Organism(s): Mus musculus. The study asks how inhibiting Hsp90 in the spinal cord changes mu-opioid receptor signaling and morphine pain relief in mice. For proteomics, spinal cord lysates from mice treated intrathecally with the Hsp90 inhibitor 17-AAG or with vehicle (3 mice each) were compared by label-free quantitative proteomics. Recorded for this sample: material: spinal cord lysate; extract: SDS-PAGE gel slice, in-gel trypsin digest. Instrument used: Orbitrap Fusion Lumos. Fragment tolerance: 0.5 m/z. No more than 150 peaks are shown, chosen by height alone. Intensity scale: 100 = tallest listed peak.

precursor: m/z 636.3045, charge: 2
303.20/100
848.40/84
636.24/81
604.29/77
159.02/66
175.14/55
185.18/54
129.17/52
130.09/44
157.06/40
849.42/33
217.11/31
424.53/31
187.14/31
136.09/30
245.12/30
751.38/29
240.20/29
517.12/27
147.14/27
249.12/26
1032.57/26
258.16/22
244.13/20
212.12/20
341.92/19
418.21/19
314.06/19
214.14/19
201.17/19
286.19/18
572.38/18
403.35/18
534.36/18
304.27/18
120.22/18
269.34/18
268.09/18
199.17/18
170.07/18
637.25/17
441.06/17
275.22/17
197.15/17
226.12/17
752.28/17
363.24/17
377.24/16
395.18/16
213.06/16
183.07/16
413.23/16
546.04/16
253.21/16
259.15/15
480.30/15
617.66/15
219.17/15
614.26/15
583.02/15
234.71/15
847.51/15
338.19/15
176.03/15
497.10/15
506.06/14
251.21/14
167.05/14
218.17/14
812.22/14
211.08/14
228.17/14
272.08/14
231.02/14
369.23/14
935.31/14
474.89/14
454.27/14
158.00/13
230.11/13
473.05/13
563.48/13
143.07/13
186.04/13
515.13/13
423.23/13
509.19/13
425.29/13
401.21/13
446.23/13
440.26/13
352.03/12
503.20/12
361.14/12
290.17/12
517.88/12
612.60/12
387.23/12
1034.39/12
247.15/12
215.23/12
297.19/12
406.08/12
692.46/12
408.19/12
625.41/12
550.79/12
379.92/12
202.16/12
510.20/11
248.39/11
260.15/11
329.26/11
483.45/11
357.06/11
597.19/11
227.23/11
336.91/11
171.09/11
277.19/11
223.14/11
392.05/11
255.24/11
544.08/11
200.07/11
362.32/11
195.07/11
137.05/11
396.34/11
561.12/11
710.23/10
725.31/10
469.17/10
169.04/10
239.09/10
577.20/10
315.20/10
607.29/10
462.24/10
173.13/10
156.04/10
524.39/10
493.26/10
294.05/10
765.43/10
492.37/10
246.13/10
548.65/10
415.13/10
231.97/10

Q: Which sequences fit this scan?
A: [Ammonia-loss]-QQPSPFSVDQR
Posterior probability: 0.99

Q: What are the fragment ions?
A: y2+ = 303.20, y7+ = 848.40, y5+ = 604.29, y1+ = 175.14, y1-H2O+ = 157.06, y7+ iso1 = 849.42, y6+ = 751.38, b2+ = 240.20, y9+ = 1032.57, a2+ = 212.12, y3+ = 418.21, y2-NH3+ = 286.19, y6+ iso1 = 752.28, y3-NH3+ = 401.21, b5-H2O+ = 503.20, b2-NH3+ = 223.14